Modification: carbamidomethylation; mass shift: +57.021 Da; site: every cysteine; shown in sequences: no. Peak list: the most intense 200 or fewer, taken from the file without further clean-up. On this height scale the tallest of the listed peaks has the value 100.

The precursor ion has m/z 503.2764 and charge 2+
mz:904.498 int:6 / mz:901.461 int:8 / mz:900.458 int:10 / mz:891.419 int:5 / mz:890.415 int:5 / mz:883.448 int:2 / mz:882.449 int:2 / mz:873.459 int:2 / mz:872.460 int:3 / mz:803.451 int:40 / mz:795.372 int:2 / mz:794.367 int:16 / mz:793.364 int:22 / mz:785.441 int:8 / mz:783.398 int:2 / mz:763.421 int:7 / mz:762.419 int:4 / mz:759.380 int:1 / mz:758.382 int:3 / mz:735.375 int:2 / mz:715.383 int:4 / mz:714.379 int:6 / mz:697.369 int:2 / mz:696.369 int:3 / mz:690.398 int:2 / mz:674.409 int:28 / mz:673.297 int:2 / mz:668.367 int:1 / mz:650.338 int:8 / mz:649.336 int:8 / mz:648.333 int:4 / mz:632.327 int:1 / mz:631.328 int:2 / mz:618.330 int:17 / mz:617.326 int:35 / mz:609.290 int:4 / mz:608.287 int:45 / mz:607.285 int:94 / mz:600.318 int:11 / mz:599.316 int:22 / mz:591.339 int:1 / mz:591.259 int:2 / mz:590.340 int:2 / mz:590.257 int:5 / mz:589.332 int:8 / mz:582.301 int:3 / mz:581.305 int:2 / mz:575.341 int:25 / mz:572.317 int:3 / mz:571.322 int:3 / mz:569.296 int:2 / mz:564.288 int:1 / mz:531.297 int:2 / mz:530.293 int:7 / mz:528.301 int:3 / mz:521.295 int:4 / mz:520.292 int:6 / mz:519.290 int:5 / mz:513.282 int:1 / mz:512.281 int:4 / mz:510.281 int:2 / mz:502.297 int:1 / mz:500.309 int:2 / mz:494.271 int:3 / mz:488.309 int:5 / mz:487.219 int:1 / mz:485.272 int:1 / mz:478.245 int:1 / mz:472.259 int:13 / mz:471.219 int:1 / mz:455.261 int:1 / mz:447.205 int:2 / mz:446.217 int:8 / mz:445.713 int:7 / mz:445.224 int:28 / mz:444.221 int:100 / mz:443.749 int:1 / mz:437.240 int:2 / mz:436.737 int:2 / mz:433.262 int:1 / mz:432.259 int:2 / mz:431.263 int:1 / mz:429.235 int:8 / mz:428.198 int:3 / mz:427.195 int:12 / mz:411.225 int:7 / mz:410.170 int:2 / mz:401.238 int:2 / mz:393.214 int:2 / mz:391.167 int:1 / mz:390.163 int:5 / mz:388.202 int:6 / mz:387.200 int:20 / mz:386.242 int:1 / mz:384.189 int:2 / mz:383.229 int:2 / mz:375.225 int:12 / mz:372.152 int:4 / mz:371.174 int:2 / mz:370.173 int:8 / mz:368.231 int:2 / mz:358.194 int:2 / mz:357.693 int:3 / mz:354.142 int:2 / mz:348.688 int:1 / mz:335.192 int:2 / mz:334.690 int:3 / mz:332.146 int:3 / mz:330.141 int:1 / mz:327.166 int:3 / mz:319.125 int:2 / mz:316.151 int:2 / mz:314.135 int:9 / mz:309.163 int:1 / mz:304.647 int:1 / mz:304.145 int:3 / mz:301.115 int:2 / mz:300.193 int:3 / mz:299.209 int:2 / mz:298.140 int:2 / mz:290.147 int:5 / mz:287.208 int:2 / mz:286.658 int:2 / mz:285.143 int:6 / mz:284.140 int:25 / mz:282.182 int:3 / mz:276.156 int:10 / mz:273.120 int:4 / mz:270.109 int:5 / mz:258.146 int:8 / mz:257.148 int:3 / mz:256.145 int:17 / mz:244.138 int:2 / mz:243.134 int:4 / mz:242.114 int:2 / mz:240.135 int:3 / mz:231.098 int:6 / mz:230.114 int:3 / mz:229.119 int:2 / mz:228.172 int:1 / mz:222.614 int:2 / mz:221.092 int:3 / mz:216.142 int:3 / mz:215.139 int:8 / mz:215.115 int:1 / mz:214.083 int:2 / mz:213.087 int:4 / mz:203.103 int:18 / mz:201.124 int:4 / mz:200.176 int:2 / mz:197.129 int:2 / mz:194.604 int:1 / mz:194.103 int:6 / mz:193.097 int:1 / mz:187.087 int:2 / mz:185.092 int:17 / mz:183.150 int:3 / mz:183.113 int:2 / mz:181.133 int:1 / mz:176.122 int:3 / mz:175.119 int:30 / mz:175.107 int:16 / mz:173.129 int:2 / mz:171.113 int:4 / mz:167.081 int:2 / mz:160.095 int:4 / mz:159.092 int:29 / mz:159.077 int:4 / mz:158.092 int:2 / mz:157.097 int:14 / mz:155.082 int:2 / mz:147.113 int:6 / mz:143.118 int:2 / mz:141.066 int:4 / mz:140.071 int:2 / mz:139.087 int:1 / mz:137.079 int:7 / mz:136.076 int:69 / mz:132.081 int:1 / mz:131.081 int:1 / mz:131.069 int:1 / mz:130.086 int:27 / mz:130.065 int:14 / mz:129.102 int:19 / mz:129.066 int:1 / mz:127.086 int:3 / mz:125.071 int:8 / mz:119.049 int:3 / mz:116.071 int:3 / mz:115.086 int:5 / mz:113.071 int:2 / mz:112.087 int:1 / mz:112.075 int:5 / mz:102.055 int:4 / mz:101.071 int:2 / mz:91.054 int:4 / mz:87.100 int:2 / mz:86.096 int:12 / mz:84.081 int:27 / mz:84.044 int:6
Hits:
#1 TTEVSLVEK	firm, 99%
Modified residues: none
Calculated mass: 1004.5390 Da
Share of listed intensity explained: 23%
Backbone bonds with an ion: 8 of 8
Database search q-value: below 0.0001
Observed mass: 1004.538 Da
Peak identities:
immonium E-H2O	84.04
immonium K-NH3	84.08
immonium L/I	86.10
immonium L/I iso1	87.10
immonium E	102.06
y1-H2O	129.10
y1-NH3	130.09
y1	147.11
a2	175.11
b2-H2O	185.09
b2	203.10
y2-H2O	258.15
y2	276.16
int VSL-H2O	282.18
int EVS-H2O	298.14
int VSL	300.19
b3-H2O	314.14
int EVS	316.15
b3	332.15
y3	375.23
int EVSL	429.24
y8-H2O²⁺	443.75
y4	488.31
precursor-H2O²⁺	494.27
y5	575.34
b6	631.33
y6	674.41
y7-H2O	785.44
y7	803.45
y8	904.50
Likely interfering peptide: KVASSGSPWYGPDR (3+, m/z 502.92): y1 175.12, b2 228.17, y2 290.15, b3 299.21, b4 386.24, y3 387.20, y4 444.22, b6 530.29, y5 607.29, b7 617.33, b8 714.38, y6 793.36, y7 890.42, b9 900.46

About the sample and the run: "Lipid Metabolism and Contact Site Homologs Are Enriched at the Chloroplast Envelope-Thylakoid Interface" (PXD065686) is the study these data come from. The origin of the sample is Lathyrus oleraceus. Conditions of this sample: material: chloroplast membrane fraction; extract: sucrose gradient membrane fraction, in-gel tryptic digest. The digesting enzyme was trypsin. MS/MS acquired on Orbitrap Eclipse.